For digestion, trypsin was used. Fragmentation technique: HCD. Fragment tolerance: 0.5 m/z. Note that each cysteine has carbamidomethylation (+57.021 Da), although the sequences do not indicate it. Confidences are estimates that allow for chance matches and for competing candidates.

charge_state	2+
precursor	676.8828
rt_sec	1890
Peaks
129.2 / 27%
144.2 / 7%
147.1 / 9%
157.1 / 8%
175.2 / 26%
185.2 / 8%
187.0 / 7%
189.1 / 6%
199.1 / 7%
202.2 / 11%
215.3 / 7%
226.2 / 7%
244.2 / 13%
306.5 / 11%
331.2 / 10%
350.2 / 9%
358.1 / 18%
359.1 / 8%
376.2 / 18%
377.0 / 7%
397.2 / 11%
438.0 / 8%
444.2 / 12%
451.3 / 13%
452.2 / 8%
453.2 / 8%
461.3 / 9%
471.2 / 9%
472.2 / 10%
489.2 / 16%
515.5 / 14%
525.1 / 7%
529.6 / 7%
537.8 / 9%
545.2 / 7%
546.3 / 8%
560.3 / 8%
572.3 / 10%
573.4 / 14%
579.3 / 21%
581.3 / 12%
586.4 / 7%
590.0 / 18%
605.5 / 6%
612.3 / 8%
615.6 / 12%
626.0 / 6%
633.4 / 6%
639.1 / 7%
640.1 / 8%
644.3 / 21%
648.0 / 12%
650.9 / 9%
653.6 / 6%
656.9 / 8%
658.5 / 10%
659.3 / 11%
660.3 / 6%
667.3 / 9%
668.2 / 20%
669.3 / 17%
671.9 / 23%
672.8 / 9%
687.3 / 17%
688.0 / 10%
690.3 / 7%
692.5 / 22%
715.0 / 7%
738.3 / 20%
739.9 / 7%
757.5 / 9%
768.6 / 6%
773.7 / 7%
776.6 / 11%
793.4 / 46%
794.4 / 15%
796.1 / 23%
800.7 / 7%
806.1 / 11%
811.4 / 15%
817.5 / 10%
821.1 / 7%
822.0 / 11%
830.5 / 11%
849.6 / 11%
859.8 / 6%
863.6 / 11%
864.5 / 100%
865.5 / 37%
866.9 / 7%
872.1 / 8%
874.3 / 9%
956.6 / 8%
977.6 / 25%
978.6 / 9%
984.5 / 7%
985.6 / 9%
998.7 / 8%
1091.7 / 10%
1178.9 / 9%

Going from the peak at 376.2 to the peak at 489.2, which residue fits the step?
Here the gap is 113.0, a match for leucine or isoleucine (L/I) with its residue mass of 113.1.

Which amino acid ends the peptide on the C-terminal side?
Residue: arginine (R).

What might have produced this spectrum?
1) SSSNIATIKYLR | 0.99

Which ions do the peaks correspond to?
451.3 -> y3+ | 579.3 -> y4+ | 692.5 -> y5+ | 793.4 -> y6+ | 397.2 -> y6++ | 864.5 -> y7+ | 977.6 -> y8+ | 1091.7 -> y9+ | 546.3 -> y9++ | 376.2 -> b4+ | 489.2 -> b5+ | 560.3 -> b6+ | 358.1 -> b4-H2O+ | 471.2 -> b5-H2O+ | 472.2 -> b5-NH3+ | 644.3 -> b7-NH3+ | 757.5 -> b8-NH3+ | 147.1 -> a2+ | 461.3 -> a5+ | 175.2 -> y1+ or b2+ | 590.0 -> y10++ or b11++ | 794.4 -> y6+ 13C | 865.5 -> y7+ 13C | 978.6 -> y8+ 13C

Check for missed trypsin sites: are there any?
1; cleavage was missed after K9.

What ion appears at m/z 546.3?
For m/z 546.3, the assignment is y9++: the last 9 residues (NIATIKYLR), charge 2+.

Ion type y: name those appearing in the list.
y3, y4, y5, y6, y7, y8 and y9.

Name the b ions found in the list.
b4, b5 and b6.